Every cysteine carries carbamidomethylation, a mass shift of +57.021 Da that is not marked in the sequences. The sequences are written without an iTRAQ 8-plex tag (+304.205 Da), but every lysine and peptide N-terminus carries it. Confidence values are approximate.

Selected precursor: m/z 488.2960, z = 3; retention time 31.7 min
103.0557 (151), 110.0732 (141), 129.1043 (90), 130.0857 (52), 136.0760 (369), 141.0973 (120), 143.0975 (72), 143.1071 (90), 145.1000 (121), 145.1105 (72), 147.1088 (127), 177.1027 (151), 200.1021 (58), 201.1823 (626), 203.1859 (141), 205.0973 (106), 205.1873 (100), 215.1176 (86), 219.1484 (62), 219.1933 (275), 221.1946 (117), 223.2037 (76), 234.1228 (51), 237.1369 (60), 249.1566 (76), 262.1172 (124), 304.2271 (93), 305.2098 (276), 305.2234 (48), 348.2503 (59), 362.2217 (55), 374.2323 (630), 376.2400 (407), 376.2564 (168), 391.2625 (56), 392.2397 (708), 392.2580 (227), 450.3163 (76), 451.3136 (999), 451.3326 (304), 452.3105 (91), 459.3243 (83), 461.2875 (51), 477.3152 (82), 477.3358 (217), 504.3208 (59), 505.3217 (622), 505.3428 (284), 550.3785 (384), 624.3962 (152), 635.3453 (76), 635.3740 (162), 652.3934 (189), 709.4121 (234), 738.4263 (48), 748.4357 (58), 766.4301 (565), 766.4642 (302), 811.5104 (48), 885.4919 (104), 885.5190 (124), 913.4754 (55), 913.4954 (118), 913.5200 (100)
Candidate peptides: {"SLFGGFVK": 0.99}
Chemical formula: C56[13C]14H111N15[15N]2O16 | Calculated mass: 1461.8805 Da | Mass error: -9.8 ppm | Backbone bonds with an ion: 7 of 7 | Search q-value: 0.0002 | Precursor neutral mass: 1461.866 Da
Annotation: 451.3136 (y_1), 392.2397 (b_1), 505.3217 (b_2), 766.4301 (b_5), 550.3785 (y_2), 305.2098 (whole tag), 709.4121 (b_4), 477.3358 (a_2), 652.3934 (b_3), 624.3962 (a_3), 262.1172 (internal FGG), 913.5200 (b_6), 452.3105 (y_1 13C), 748.4357 (b_5-H2O)

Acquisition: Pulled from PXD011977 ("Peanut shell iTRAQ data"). The sample was taken from Arachis hypogaea. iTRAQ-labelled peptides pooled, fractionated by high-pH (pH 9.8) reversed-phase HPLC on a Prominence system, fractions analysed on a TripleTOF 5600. Conditions of this sample: run type: fraction series; material: shell; extract: high-pH reversed-phase peptide fraction; itraq channels: mixed treatment conditions. Enzymatic digestion was performed using trypsin. Instrument = TripleTOF 5600.